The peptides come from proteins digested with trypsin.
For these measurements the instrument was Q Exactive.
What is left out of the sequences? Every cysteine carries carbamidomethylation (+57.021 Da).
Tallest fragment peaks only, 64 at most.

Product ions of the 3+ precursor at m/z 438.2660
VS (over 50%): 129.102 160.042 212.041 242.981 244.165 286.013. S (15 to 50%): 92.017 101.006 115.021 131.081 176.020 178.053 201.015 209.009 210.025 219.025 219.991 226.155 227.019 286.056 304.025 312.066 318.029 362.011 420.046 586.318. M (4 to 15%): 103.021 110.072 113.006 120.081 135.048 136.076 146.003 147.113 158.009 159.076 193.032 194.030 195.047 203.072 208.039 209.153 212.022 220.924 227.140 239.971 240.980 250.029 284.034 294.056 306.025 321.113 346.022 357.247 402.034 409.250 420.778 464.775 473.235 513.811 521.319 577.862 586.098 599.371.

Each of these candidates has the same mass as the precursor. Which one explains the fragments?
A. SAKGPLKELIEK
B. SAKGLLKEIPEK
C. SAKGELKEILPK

C - SAKGELKEILPK. The counts of b and y ions that match are 4 for A, 4 for B and 10 for C.

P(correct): 99%
Fragment assignments: 129.102 y1-H2O | 131.081 a2 | 147.113 y1 | 159.076 b2 | 226.155 y2-H2O | 227.140 y2-NH3 | 244.165 y2 | 357.247 y3 | 420.778 y7²⁺ | 473.235 b5 | 513.811 y9²⁺ | 577.862 y10²⁺ | 586.318 b6 | 599.371 y5